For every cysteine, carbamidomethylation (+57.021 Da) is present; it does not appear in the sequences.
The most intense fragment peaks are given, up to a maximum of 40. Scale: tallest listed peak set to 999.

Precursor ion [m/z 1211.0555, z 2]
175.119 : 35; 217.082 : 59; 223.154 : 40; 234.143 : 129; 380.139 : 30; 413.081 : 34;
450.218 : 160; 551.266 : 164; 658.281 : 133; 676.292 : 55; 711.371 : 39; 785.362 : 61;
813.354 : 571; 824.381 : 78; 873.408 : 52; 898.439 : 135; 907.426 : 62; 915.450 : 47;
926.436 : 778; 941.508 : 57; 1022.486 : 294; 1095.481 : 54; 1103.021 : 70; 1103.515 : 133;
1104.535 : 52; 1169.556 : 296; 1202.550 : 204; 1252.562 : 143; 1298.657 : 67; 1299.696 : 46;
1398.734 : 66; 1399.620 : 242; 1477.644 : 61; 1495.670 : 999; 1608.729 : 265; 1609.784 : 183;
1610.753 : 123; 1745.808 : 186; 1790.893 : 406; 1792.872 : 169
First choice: TDVCTVHLPNDFPTCLTSESK, very high, 99%
Modified residues: only the fixed ones
Chemical formula: C102H161N27O37S2
Calculated monoisotopic mass: 2420.0988 Da
Precursor mass error: -1.0 ppm
Protein: Protein SCAF11 (SCAF11, Q99590)
Position in protein: 539-559
Neutral mass: 2420.096 Da
Order taken from the database: T1-D2, V3-V6, P9-D11, P13-T14, C15-L16, S18-E19, S20-K21
Annotated peaks: 234.143 = y2 +SK | 450.218 = y4 +SE | 551.266 = y5 +T | 824.381 = y7 +CL | 1022.486 = y9 +PT | 1169.556 = y10 +F | 1495.670 = y13 +PND | 1745.808 = y15 +HL | 873.408 = y15++ | 1103.021 = y19++ | 217.082 = b2 +TD | 676.292 = b6 | 813.354 = b7 +H | 926.436 = b8 +L | 1252.562 = b11 +PND | 1399.620 = b12 +F | 907.426 = y8-H2O | 1477.644 = y13-H2O | 658.281 = b6-H2O | 785.362 = a7 | 898.439 = a8 | 1202.550 = precursor-NH3++ | 1103.515 = y19++ isotope

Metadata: Taxonomy: Homo sapiens. Sample details: strain: K562; treatment: none (nuclear proteome); extract: nuclear extract, FASP digest; method: label-free, SAX fractionation; fraction: SAX pH 8. Proteolysis: trypsin. Method used for fragmentation: HCD.